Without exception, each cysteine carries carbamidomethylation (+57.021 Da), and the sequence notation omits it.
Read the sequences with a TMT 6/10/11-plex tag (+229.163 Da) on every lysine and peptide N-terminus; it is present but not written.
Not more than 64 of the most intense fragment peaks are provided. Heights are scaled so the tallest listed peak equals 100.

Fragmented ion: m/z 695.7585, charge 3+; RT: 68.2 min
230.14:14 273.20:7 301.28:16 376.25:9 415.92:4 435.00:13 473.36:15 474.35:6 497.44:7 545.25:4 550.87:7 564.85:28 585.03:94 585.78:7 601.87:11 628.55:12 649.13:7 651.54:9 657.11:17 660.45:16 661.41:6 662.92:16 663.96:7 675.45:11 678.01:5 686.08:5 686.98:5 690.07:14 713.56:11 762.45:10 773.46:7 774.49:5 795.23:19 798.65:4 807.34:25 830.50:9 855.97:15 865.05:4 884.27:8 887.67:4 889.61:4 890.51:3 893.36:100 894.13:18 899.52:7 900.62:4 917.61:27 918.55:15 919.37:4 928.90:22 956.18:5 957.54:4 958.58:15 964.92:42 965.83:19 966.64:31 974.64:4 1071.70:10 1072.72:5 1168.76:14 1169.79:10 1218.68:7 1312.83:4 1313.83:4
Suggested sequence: APVYLGSPPSGKPK, 99%
Chemical formula: C89[13C]12H164N19[15N]3O24; Monoisotopic mass: 2084.2602 Da; Precursor mass error: -3.2 ppm; Explained intensity: 60%; Bond coverage: 11 of 13; Protein match: Laminin subunit alpha-3 (LAMA3, Q16787); Residues: 3104-3117; Residues the ladder does not order: P2-V3, G11-K12
Ions assigned: a1 (273.20), b1 (301.28), y1 (376.25), y2 (473.36), y2 iso1 (474.35), b3 (497.44), y7^2 (585.03), y8^2 or b11^2 (628.55), y9^2 (657.11), b4 (660.45), b4 iso1 (661.41), p-H2O^3 (690.07), y10^2 (713.56), b5 (773.46), b5 iso1 (774.49), y11^2 (795.23), b12^2 (807.34), b6 (830.50), b13^2 (855.97), y13-H2O^2 (884.27), y4 (887.67), y13^2 (893.36), b7-H2O (899.52), b7-H2O iso1 (900.62), b7 (917.61), b7 iso1 (918.55), y5 (974.64), y6 (1071.70), y6 iso1 (1072.72), y7 (1168.76), y7 iso1 (1169.79), y9 (1312.83), y9 iso1 (1313.83)

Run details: The sample material stems from Homo sapiens. Sample conditions: fraction: 2. The peptides come from proteins digested with trypsin. MS2 spectra: CID, acquired on Orbitrap Fusion Lumos. MS2 resolution: low (0.5 m/z tolerance).